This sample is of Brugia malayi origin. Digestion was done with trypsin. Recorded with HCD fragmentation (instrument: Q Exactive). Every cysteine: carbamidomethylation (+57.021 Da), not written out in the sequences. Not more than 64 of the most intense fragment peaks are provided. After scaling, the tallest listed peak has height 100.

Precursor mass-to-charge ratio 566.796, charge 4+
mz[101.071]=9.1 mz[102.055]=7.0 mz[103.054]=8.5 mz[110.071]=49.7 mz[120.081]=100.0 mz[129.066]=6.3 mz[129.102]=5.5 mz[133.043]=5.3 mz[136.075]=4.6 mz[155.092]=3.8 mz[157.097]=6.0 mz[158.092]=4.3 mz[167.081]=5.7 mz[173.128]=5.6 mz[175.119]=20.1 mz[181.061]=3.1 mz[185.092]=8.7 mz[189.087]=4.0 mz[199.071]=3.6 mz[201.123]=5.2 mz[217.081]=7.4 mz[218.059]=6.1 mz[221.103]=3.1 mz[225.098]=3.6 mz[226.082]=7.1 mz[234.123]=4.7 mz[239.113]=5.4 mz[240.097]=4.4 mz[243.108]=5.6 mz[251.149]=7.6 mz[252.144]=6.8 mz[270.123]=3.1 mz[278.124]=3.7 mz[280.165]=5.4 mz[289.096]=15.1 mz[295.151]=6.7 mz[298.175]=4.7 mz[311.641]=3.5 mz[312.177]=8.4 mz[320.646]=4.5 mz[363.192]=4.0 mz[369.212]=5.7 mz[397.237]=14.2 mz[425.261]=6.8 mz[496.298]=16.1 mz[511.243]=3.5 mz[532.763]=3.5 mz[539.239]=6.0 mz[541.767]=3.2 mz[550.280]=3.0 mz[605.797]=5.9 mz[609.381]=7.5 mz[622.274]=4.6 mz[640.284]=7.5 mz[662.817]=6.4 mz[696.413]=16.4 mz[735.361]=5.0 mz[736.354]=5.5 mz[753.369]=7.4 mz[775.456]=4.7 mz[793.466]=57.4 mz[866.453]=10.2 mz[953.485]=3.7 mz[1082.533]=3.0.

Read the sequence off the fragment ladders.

Since the precursor at m/z 566.796 has charge 4+, its neutral mass is 2263.155 Da.

The y series goes from the C-terminus, and its starting value is water plus a proton (19.018):
y1 175.119: +156.101 = R
y2 312.177: +137.058 = H
y3 425.261: +113.084 = L/I
y4 496.298: +71.037 = A
y5 609.381: +113.083 = L/I
y6 696.413: +87.032 = S
y7 793.466: +97.053 = P
Last y ion to MH+: 1470.70 = residues left unassigned

b series from the N-terminal end, starting value H+ (1.007):
b2 218.059: +217.052 = maybe C(+57.02) + G; order not shown
b3 289.096: +71.037 = A
b5 539.239: +250.143 = maybe H + L/I; order not shown
b6 640.284: +101.045 = T
b7 753.369: +113.085 = L/I
b8 866.453: +113.084 = L/I
b9 953.485: +87.032 = S
b10 1082.533: +129.048 = E

The complement of y 793.466 lies 389.17 from b 1082.533: residues left unassigned

That gives [gap 217.052]A[gap 250.143]TLLSE[gap 389.17]PSLALHR; these steps do not settle the rest. I and L are not distinguished.

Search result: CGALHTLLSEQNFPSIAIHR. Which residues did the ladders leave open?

- C[Carbamidomethyl]G: calculated 217.052, observed 217.052
- LH: calculated 250.143, observed 250.143
- QNF: calculated 389.170, observed 389.17
Calculated mass 2263.153 Da; observed 2263.155 Da.

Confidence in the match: 99%
Matched peaks: 120.081 = imm. F; 793.466 = y7; 110.071 = imm. H; 175.119 = y1; 696.413 = y6; 496.298 = y4; 289.096 = b3; 397.237 = y7^2+; 866.453 = b8; 101.071 = imm. Q; 185.092 = int. PS; 312.177 = y2; 251.149 = int. LH; 609.381 = y5; 640.284 = b6; 753.369 = b7; 217.081 = int. SE; 102.055 = imm. E; 425.261 = y3; 295.151 = y2-NH3; 662.817 = b12^2+; 129.066 = int. GA; 218.059 = b2; 539.239 = b5; 157.097 = int. PS-CO; 605.797 = b11^2+; 167.081 = int. PS-H2O; 369.212 = int. PSIA; 173.128 = int. LS-CO; 243.108 = int. QN; 736.354 = b13^2+; 239.113 = int. HT; 280.165 = int. PSI-H2O; 133.043 = a1; 201.123 = int. LS; 735.361 = b7-H2O; 298.175 = int. PSI; 775.456 = y7-H2O; 622.274 = b6-H2O; 320.646 = b6^2+; 158.092 = y1-NH3; 189.087 = int. SE-CO; 953.485 = b9; 199.071 = int. SE-H2O; 511.243 = a5; 311.641 = b6-H2O^2+; 532.763 = b10-H2O^2+; 541.767 = b10^2+; 270.123 = b5^2+; 221.103 = int. HT-H2O; 1082.533 = b10